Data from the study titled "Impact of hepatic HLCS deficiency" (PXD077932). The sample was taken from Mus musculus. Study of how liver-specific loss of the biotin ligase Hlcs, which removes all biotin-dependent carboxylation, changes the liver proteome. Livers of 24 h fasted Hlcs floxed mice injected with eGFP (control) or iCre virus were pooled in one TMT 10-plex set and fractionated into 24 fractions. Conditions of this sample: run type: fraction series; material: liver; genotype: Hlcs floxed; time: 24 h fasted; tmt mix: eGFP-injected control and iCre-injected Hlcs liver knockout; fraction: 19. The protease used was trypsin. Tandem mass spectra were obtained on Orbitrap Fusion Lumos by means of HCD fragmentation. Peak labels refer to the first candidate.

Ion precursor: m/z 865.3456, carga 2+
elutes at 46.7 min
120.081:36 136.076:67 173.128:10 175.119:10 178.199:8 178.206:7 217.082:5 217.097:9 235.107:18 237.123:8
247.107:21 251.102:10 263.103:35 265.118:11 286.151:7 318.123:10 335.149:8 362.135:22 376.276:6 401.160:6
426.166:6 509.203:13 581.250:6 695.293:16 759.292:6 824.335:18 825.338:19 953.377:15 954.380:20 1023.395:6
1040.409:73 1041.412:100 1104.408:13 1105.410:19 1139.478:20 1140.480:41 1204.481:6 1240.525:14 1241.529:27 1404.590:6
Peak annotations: 175.12 [y1+ +R]; 335.15 [y2+ +C(cam)]; 759.29 [y5+ +NYM(ox)]; 1104.41 [y8+ +SEE]; 263.10 [b2+ +FD]; 426.17 [b3+ +Y]; 318.12 [y2-NH3+]; 581.25 [y4-CH4SO+]; 695.29 [y5-CH4SO+]; 824.34 [y6-CH4SO+]; 953.38 [y7-CH4SO+]; 1040.41 [y8-CH4SO+]; 1139.48 [y9-CH4SO+]; 1240.53 [y10-CH4SO+]; 509.20 [b4-H2O+]; 235.11 [a2+]; 120.08 [immonium F]; 136.08 [immonium Y]; 825.34 [y6-CH4SO+ isotope]
Best match: FDYTVSEENYM(ox)C(cam)R, probability 99%
Modifications: oxidation on M11 and carbamidomethylation on C12; Elemental formula: C73H104N18O27S2; Mass error: +0.4 ppm; Explained intensity: 53%; Cleavages seen: 6 of 12; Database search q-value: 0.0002; Protein: Glucosamine 6-phosphate N-acetyltransferase (Gnpnat1, Q9JK38); Location: 168-180